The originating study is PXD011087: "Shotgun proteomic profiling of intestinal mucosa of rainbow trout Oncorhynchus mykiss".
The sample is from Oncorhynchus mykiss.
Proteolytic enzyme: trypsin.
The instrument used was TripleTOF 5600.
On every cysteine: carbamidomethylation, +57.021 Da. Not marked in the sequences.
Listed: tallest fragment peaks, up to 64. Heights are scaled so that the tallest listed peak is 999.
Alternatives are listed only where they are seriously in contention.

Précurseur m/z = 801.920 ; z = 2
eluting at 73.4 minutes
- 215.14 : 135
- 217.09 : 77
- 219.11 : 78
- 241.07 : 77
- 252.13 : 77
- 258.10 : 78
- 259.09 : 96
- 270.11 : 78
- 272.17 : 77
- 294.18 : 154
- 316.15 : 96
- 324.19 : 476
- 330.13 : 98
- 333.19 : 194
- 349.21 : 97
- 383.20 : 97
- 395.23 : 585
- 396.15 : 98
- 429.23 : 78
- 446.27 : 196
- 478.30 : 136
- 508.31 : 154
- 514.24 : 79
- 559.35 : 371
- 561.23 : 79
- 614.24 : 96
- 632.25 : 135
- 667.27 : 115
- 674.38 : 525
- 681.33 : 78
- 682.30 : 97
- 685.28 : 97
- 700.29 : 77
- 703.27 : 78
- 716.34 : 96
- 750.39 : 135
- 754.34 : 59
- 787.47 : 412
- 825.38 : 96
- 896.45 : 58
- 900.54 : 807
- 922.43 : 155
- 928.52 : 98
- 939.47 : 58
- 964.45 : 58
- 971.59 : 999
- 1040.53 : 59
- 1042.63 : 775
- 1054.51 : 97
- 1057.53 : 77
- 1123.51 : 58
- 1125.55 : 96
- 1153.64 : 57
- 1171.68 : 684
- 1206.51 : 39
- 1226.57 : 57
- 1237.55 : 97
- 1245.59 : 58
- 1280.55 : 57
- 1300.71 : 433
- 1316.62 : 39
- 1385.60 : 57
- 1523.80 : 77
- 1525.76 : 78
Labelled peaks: 259.09 = int. EE, 330.13 = int. EEA, 333.19 = y3, 446.27 = y4, 559.35 = y5, 614.24 = b7-H2O, 632.25 = b7, 674.38 = y6, 685.28 = b8-H2O, 787.47 = y7, 900.54 = y8, 971.59 = y9, 1042.63 = y10, 1153.64 = y11-H2O, 1171.68 = y11, 1300.71 = y12
Suggested sequence: GSGTEEAALIDILASR
Posterior probability: 99%
Theoretical neutral mass: 1601.8261 Da
Bond coverage: 10 of 15
From protein: Annexin (LOC110537213, A0A8C7TWL0)
Position in protein: 103-118
Precursor neutral mass: 1601.825 Da
Residues the ladder does not order: G1-T4, A14-R16